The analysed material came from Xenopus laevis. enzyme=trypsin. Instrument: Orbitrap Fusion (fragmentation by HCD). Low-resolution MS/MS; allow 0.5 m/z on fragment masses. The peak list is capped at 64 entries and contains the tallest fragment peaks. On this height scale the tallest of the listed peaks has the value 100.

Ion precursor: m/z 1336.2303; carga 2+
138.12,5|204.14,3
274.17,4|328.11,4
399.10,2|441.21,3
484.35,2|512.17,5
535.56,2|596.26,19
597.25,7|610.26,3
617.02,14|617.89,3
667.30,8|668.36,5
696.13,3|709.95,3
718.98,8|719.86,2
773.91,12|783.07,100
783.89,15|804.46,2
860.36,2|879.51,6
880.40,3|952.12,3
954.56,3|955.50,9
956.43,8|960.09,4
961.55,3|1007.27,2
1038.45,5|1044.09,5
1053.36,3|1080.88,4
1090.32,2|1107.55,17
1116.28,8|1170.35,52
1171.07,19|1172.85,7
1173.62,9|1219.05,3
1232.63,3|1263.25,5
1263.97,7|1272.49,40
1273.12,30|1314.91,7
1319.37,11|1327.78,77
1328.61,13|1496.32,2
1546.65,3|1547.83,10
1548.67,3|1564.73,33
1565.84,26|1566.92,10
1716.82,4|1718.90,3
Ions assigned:
ion	m/z
y8	955.50
y13	1564.73
y13^2	783.07
y19^2	1080.88
y20^2 +A	1116.28
y21^2 +I	1172.85
b3 +VVE	328.11
b4 +I	441.21
b5 +A	512.17
b9	879.51
b11 +LD	1107.55
b16	1716.82
b19^2 +RLT	1044.09
b21^2 +HD	1170.35
b23^2 +SV	1263.25
y9-NH3	1053.36
y13-NH3	1547.83
y13-H2O^2	773.91
y16-H2O^2	952.12
a5	484.35
b9 isotope	880.40
y13-NH3 isotope	1548.67
y13 isotope	1565.84
Top candidate: VVEIAPAAQLDPQLRDRLTHDSVK (0.90)
Mods: none
Formula: C116H195N35O37
Calculated mass: 2670.4453 Da
Error: +0.3 ppm
Matched intensity: 46%
Protein match: Pyruvate carboxylase (LOC108715122, A0A1L8GCZ4)
Position in protein: 274-297
Protein's organism: Xenopus laevis
Order taken from the database: V1-E3, P6-Q9, L10-D11, P12-D16, R17-T19, H20-D21, S22-V23